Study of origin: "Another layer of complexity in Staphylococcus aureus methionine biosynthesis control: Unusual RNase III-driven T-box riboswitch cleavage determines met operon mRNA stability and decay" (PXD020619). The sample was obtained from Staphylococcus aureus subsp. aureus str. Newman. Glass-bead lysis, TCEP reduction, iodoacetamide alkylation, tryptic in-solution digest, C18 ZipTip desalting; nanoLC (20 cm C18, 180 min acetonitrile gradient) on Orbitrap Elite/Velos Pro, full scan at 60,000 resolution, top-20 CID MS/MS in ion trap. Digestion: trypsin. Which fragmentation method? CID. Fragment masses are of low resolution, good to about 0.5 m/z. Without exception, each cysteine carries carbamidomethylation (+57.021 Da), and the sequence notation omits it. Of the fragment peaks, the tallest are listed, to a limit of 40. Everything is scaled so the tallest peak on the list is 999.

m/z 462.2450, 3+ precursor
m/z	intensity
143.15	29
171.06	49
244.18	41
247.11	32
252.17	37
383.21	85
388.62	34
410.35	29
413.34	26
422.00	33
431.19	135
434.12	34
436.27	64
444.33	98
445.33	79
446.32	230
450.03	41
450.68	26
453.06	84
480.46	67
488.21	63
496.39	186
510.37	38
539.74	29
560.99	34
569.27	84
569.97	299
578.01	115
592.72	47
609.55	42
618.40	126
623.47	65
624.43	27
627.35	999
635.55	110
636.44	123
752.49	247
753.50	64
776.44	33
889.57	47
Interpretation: MDYK[+8.0142]ETLLMPK[+8.0142]
Probability: 0.99
Next best: none found
Precursor mass error: +1.4 ppm | Matched intensity: 48% | Cleavages seen: 7 of 10 | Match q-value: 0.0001 | From protein: Isoleucine--tRNA ligase (ileS, A6QG93) | Location: 1-11 | Protein's organism: Staphylococcus aureus | Observed mass: 1383.713 Da | Residues the ladder does not order: K4-T6, P10-K11
Fragment matches:
| m/z | ion |
|---|---|
| 627.35 | y10²⁺ |
| 569.97 | y9²⁺ |
| 496.39 | y4 |
| 618.40 | y10-H2O²⁺ |
| 383.21 | y3 |
| 889.57 | b7 |
| 609.55 | y5 |
| 252.17 | y2 |
| 776.44 | b6 |
| 247.11 | b2 |
| 410.35 | b3 |